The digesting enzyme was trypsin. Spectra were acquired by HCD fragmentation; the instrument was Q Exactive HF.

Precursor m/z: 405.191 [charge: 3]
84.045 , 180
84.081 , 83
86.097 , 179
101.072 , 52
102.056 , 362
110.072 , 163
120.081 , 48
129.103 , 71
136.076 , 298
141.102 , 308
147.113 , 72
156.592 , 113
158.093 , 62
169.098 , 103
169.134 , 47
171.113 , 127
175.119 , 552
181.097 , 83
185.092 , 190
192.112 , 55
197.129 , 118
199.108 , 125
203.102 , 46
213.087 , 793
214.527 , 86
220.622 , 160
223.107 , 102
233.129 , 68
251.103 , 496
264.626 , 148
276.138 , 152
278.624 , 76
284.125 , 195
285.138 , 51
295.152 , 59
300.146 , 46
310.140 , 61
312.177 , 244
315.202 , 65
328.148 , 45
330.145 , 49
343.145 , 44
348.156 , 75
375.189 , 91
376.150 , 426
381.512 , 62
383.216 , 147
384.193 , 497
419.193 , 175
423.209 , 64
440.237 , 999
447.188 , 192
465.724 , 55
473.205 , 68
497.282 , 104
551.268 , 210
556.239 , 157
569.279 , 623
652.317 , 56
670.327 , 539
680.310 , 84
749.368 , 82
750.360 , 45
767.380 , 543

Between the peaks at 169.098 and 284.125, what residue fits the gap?
The observed gap, 115.027, agrees with the residue mass of aspartate (D), 115.027.

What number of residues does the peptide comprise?
It has 11 residues.

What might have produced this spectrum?
APDYPTEGAHR
Match confidence: near certain
Alternative assignments: none

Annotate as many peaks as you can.
175.119 = y1, 312.177 = y2, 156.592 = y2++, 383.216 = y3, 192.112 = y3++, 440.237 = y4, 220.622 = y4++, 569.279 = y5, 670.327 = y6, 767.380 = y7, 384.193 = y7++, 465.724 = y8++, 381.512 = y10+++, 169.098 = b2, 284.125 = b3, 447.188 = b4, 158.093 = y1-NH3, 295.152 = y2-NH3, 423.209 = y4-NH3, 551.268 = y5-H2O, 276.138 = y5-H2O++, 652.317 = y6-H2O, 749.368 = y7-H2O, 750.360 = y7-NH3, 375.189 = y7-H2O++, 141.102 = a2, 419.193 = a4, 171.113 = int(PT-CO), 181.097 = int(PT-H2O), 185.092 = int(PD-CO), 199.108 = int(PT), 213.087 = int(PD), 310.140 = int(PTE-H2O), 328.148 = int(PTE), 376.150 = int(PDY), 473.205 = int(PDYP), 84.045 = Imm-E-H2O, 102.056 = Imm-E, 110.072 = Imm-H, 136.076 = Imm-Y